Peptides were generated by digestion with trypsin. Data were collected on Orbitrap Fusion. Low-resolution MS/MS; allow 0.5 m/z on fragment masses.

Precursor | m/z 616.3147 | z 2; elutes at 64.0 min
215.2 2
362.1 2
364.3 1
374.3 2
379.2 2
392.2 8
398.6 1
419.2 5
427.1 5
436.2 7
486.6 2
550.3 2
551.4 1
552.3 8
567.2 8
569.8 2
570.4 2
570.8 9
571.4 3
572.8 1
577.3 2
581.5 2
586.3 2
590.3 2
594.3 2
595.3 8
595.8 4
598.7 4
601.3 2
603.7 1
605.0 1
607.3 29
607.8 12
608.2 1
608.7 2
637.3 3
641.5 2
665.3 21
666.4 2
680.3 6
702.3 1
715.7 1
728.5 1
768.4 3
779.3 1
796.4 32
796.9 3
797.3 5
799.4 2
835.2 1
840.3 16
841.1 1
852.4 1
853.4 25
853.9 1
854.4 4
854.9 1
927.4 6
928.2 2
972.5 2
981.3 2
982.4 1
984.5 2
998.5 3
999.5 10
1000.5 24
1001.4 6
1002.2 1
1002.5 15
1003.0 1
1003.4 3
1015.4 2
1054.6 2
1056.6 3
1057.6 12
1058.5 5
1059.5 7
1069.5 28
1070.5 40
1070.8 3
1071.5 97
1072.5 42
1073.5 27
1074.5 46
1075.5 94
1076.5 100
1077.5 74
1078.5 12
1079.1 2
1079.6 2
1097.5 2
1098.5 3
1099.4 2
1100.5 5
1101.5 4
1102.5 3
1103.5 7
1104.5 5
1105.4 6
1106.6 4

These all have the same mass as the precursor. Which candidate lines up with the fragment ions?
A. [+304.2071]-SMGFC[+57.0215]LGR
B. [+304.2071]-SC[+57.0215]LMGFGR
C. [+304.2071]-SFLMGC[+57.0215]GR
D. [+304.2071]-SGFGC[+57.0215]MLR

B fits best. The matched b and y ions number 4 for A, 12 for B, 4 for C and 5 for D.

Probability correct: 99%
Annotation:
215.2 y2-NH3
392.2 b1
419.2 y4-NH3
436.2 y4
552.3 b2
567.2 y5
607.3 prec-H2O^2+
637.3 a3
665.3 b3
666.4 b3 isotope
680.3 y6
796.4 b4
840.3 y7
841.1 y7 isotope
853.4 b5
1000.5 b6
1001.4 b6 isotope
1057.6 b7
1058.5 b7 isotope